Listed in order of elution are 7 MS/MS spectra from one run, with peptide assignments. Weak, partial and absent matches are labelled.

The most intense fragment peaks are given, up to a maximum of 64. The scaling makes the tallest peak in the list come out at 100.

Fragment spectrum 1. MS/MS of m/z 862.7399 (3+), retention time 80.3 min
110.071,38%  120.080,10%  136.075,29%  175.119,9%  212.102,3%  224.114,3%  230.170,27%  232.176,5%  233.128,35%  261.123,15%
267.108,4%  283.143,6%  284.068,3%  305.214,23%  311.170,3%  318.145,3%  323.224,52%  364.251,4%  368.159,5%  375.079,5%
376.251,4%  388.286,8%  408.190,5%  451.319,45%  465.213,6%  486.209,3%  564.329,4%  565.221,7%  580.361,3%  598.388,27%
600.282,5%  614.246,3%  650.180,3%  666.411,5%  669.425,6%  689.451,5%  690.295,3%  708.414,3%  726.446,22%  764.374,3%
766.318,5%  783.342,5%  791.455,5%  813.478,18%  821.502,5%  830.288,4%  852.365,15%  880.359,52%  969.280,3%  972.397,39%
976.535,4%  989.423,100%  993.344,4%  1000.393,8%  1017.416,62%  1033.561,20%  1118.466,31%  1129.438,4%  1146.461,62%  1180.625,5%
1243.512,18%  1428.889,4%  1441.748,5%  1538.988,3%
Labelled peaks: imm(H) (110.071), imm(F) (120.080), imm(Y) (136.075), int. PY-CO (233.128), int. PY (261.123), int. HE (267.108), whole tag (305.214), int. YFG (368.159), int. PYF (408.190), y1 (451.319), int. PYFG (465.213), b7-NH3++ (565.221), y2 (598.388), y3 (669.425), y4 (726.446), b4 (783.342), y5 (813.478), a5 (852.365), b5 (880.359), y6 (976.535), a6 (989.423), b6-NH3 (1000.393), b6 (1017.416), y7 (1033.561), a7 (1118.466), b7-NH3 (1129.438), b7 (1146.461), y8 (1180.625), b8 (1243.512)
Rank 1: [TMTpro]-C[Carbamidomethyl]AC[Carbamidomethyl]SN[Ammonia-loss]HEPYFGYSGAFK[TMTpro]
Confidence in the match: likely, 75%
Not ruled out: anything else (long shot, 25%)
Measured neutral mass: 2585.198 Da

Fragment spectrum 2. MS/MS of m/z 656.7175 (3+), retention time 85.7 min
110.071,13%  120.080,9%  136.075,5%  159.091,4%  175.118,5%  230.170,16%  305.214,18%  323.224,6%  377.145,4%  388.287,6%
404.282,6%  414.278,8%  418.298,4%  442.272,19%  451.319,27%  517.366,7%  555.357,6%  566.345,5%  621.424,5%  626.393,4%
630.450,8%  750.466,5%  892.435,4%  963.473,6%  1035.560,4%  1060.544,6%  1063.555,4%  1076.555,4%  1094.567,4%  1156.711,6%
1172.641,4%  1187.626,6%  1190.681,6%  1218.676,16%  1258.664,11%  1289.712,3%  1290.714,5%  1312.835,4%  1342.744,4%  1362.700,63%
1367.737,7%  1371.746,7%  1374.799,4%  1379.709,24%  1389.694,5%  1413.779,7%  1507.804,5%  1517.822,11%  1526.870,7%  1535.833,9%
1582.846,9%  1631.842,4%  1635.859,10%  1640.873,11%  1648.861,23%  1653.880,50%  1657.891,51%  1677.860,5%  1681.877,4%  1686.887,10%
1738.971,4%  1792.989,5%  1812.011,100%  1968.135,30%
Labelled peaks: imm(H) (110.071), whole tag (305.214), a1 (414.278), b1 (442.272), y1 (451.319), b2 (555.357), y2 (566.345), b3 (626.393), y4 (750.466), y8 (1172.641), a9 (1190.681), b9 (1218.676), b10 (1289.712), b10 13C (1290.714), y10 (1342.744), y11 (1413.779), b12 (1517.822), y12 (1526.870), p (1968.135)
Rank 1: [TMTpro]-HLAGLGLTEAIDK[TMTpro] plus a sodium ion in place of a proton (+21.982 Da), site not determined
Confidence in the match: very likely, 90%
Organism: Mus musculus | Measured neutral mass: 1967.131 Da

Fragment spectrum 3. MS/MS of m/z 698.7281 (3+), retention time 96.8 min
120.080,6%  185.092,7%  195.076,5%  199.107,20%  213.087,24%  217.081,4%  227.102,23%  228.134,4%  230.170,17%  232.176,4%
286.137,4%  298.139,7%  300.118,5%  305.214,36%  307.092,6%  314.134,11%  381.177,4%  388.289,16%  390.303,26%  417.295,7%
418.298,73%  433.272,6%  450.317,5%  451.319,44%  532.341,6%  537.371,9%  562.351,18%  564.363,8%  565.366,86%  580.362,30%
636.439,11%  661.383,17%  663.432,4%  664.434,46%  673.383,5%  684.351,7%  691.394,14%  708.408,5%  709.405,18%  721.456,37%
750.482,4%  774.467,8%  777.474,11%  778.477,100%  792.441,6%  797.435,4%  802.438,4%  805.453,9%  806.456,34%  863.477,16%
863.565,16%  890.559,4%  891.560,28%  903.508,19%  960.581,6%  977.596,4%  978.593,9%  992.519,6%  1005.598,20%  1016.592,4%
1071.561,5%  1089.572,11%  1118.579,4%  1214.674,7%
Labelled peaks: imm(F) (120.080), int. T[Dehydrated]E-CO (185.092), int. T[Dehydrated]E-H2O (195.076), int. PE-CO (199.107), int. T[Dehydrated]E (213.087), int. PE (227.102), int. LN (228.134), int. PEA (298.139), whole tag (305.214), int. PEAT[Dehydrated] (381.177), a1 (390.303), b1 (418.298), y1 (451.319), a2 (537.371), y2-H2O (562.351), b2 (565.366), y2 (580.362), a3 (636.439), b3 (664.434), y3-H2O (691.394), y3 (709.405), b4 (721.456), a5 (750.482), b5 (778.477), y4 (792.441), y5 (863.477), a6 (863.565), b6 (891.560), y6 (992.519), b7 (1005.598), y7-H2O (1071.561), y7 (1089.572), b9-NH3 (1214.674)
Rank 1: [TMTpro]-IFVGGLNPEAT[Dehydrated]EEK[TMTpro]
Confidence in the match: toss-up, 60%
Not ruled out: [TMTpro]-IFVGGLNPEATE[Dehydrated]EK[TMTpro] (long shot, 25%); anything else (long shot, 15%)
The fragments leave the site open.
Organism: Mus musculus | Measured neutral mass: 2093.162 Da

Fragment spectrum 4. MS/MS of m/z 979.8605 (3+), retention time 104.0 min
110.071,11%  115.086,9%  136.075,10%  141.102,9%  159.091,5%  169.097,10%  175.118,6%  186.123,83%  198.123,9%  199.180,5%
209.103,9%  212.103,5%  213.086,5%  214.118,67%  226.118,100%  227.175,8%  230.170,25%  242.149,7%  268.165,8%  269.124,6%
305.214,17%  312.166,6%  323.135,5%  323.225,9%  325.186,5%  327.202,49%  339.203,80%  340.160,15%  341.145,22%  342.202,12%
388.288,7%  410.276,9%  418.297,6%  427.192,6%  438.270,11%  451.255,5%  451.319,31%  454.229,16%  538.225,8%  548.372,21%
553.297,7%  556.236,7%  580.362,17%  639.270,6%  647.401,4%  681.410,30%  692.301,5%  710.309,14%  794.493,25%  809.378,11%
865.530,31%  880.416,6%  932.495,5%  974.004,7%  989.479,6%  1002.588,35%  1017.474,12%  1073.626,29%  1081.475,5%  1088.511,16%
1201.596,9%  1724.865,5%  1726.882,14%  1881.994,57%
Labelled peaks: imm(H) (110.071), a2 (186.123), b2 (214.118), int. AVA (242.149), whole tag (305.214), b3 (327.202), int. PQL (339.203), int. DPQ (341.145), int. LLD (342.202), int. PQLV (438.270), y1 (451.319), int. LDPQ (454.229), y2 (580.362), y3 (681.410), y4 (794.493), y5 (865.530), y6 (1002.588), y7 (1073.626)
Rank 1: NVLLDPQLVP[Oxidation]GGGASEMAVAHALTEK[TMTpro]
Confidence in the match: likely, 65%
Not ruled out: NVLLDPQLVPGGGASEM[Oxidation]AVAHALTEK[TMTpro] (long shot, 20%); anything else (long shot, 15%)
The fragments leave the site open.
Organism: Mus musculus | Measured neutral mass: 2936.560 Da

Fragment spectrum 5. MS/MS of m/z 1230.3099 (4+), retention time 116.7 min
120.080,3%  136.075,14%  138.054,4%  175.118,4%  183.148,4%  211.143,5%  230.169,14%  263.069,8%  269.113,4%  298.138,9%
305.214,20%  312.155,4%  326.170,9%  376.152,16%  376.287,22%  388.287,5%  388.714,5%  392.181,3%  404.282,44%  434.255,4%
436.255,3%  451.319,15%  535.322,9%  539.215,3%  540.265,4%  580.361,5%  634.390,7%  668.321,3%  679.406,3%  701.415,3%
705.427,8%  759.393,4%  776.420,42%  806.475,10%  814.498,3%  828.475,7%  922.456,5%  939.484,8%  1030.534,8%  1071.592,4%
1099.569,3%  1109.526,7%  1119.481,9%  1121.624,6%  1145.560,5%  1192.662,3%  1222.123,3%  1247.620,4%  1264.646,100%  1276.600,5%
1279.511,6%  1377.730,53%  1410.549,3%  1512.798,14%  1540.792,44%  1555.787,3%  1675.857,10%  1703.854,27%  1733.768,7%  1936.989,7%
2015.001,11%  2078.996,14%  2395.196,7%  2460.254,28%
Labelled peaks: imm(F) (120.080), imm(Y) (136.075), y1 (175.118), whole tag (305.214), b1 (436.255), b2 (535.322), b3 (634.390), b4 (705.427), b5 (806.475), y9 (1119.481), y10 (1279.511), y11 (1410.549), y14 (1733.768)
Rank 1: [TMTpro]-MVVATYTC[Carbamidomethyl]DQC[Carbamidomethyl]GAETYQPIQSPTFMPLIMC[Carbamidomethyl]PSQEC[Carbamidomethyl]QTNR as its M+1 isotope
Confidence in the match: very likely, 90%
Intensity explained: 14% | Organism: Mus musculus | Measured neutral mass: 4917.210 Da (M+1 peak) | Order not fixed by the main ion series: Y6-M25, P26-I28, P31-N38

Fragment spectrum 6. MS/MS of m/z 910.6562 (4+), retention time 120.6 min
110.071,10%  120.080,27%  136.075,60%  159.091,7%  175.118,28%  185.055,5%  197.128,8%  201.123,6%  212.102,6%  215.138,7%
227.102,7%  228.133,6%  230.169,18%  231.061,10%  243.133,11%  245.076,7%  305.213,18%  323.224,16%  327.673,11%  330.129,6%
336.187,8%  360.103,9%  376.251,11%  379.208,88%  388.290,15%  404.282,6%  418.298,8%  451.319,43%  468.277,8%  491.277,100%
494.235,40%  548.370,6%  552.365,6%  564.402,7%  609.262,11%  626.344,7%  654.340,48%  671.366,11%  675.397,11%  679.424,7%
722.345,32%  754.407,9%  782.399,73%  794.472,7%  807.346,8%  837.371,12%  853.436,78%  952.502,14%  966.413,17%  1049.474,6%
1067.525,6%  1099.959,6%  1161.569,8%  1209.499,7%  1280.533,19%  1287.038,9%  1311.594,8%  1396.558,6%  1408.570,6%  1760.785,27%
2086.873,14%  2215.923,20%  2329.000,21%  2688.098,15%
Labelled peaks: imm(F) (120.080), imm(Y) (136.075), y1 (175.118), int. EI-CO (215.138), int. NI (228.133), int. DD (231.061), int. EI (243.133), int. DE (245.076), whole tag (305.213), int. VDD (330.129), int. DDE (360.103), b1 (376.251), y3 (379.208), b2 (491.277), y4 (494.235), y5 (609.262), a3 (626.344), b3 (654.340), y6 (722.345), a4 (754.407), b4 (782.399), y7 (837.371), b5 (853.436), b6 (952.502), y8 (966.413), b7 (1067.525), y10 (1209.499), y11 (1280.533), y22++ (1287.038), b9 (1311.594), y18 (2086.873), y19 (2215.923), y20 (2329.000), y23 (2688.098)
Rank 1: [TMTpro]-ADYQAVDDEIEANIEEIDANEEDIDDGFR, carrying a sodium ion in place of a proton (+21.982 Da) at an undetermined site
Confidence in the match: very likely, 90%
Measured neutral mass: 3638.596 Da

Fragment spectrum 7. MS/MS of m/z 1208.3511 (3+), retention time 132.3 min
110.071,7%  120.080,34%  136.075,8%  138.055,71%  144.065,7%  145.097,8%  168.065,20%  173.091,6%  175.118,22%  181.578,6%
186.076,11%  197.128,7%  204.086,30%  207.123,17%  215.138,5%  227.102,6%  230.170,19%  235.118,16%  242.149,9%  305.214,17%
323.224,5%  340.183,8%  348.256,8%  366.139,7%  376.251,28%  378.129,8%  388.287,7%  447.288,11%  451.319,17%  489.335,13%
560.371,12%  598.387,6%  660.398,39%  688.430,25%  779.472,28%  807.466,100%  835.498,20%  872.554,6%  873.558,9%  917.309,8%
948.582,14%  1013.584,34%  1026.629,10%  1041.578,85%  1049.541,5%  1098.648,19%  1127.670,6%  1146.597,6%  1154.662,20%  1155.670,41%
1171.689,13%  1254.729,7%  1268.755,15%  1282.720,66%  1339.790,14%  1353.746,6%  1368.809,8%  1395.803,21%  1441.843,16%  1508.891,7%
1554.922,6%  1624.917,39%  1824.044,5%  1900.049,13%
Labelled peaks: imm(H) (110.071), imm(F) (120.080), int. TA-CO (145.097), int. TA (173.091), y1 (175.118), int. LT-H2O (197.128), int. PH-CO (207.123), int. LT (215.138), int. PE (227.102), int. PH (235.118), int. LQ (242.149), whole tag (305.214), int. PEL (340.183), a1 (348.256), b1 (376.251), b2 (489.335), b5 (660.398), a6 (779.472), b6 (807.466), y8 (872.554), y8 13C (873.558), a8 (1013.584), b8 (1041.578), y10 (1098.648), b9 (1154.662), y11 (1155.670), a10 (1254.729), y12 (1268.755), b10 (1282.720), y13 (1339.790), b11 (1395.803), b12 (1508.891)
Rank 1: [TMTpro]-ALGGGFPHLQLLDVSGNSLTALGPELLTLSGLR as its M+2 isotope
Confidence in the match: very likely, 90%
Intensity explained: 62% | Organism: Mus musculus | Measured neutral mass: 3622.031 Da (M+2 peak) | Order not fixed by the main ion series: P7-H8, D13-T20, P24-E25, L26-L32

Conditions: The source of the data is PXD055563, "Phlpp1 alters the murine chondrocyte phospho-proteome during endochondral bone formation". The material is from Mus musculus. The peptides come from proteins digested with trypsin. Data were collected on Orbitrap Fusion Lumos.